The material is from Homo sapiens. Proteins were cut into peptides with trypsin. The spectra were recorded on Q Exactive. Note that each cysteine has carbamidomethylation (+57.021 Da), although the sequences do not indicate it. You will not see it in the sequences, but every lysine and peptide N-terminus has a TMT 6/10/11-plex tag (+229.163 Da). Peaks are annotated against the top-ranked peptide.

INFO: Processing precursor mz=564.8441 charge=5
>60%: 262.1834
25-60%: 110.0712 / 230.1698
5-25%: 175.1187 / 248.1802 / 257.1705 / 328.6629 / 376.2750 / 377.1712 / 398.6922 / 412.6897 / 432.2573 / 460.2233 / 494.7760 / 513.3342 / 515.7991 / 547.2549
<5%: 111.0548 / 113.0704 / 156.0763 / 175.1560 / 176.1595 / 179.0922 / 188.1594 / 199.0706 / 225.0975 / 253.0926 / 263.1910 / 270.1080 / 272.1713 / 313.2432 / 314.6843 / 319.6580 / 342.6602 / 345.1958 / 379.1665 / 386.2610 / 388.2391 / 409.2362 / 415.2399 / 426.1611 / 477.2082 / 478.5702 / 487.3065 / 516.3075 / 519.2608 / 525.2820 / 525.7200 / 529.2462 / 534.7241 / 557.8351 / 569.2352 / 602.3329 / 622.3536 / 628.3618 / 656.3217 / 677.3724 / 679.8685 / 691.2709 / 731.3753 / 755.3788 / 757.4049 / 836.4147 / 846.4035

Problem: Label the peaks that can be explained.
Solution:
110.0712: immonium H
225.0975: int SH
230.1698: cleaved tag
253.0926: int DH
257.1705: y2²⁺
314.6843: y3²⁺
342.6602: b4²⁺
345.1958: b1
376.2750: y1
377.1712: b5-H3PO4²⁺
412.6897: b6-H3PO4²⁺
415.2399: y6³⁺
426.1611: b5²⁺
460.2233: b2
477.2082: b7-H3PO4²⁺
487.3065: int EK
513.3342: y2
519.2608: a3
529.2462: b3-H2O
534.7241: b8-H3PO4²⁺
547.2549: b3
557.8351: y5²⁺
602.3329: int DEK
622.3536: y6²⁺
628.3618: y3
679.8685: y7²⁺
731.3753: int EDEK
757.4049: y4
836.4147: y10-H3PO4²⁺

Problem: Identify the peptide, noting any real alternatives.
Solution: DDSHS(ph)AEDS(ph)EDEKEDHK (confidence 98%)

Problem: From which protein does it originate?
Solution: Nuclear ubiquitous casein and cyclin-dependent kinase substrate 1 (NUCKS1, Q9H1E3), residues 71 to 87.

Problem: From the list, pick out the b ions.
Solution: b1, b2, b3, b4 and b5.